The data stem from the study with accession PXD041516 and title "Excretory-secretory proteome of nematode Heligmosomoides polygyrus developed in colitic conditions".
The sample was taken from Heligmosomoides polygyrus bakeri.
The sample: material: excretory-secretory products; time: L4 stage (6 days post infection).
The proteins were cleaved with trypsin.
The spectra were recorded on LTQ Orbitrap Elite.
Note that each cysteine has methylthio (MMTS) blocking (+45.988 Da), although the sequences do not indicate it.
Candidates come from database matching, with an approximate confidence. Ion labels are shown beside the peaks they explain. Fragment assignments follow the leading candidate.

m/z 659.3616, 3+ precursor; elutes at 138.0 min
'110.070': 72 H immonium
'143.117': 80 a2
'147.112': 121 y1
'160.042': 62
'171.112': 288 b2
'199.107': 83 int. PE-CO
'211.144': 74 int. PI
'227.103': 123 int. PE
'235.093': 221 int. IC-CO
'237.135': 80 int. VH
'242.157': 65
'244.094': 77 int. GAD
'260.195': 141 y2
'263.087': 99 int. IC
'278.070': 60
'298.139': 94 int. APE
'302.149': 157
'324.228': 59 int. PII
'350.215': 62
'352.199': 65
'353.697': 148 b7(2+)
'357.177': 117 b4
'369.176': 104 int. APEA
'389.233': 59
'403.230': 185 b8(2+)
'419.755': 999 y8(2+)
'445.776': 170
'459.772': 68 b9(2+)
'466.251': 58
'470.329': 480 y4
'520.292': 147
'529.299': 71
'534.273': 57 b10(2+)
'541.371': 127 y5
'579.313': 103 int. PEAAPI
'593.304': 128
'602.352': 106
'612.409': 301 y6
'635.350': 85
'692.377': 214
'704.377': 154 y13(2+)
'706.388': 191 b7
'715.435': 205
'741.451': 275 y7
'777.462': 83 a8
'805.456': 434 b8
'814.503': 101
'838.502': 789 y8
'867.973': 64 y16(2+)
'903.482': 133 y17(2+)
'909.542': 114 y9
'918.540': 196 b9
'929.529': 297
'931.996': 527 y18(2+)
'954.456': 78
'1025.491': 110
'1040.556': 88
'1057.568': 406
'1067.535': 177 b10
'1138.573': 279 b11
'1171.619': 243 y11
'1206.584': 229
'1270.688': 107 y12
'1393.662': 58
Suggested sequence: LGADLVHVICAPEAAPIIK
Certainty: 0.99
Modifications: only the fixed ones; Mass error: -0.3 ppm; Backbone bonds with an ion: 16 of 18; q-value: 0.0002; Source protein: ATP-dependent (S)-NAD(P)H-hydrate dehydratase (HPBE_LOCUS4103, A0A183FD39); Protein positions: 47-65; Order taken from the database: L5-V6, P16-I17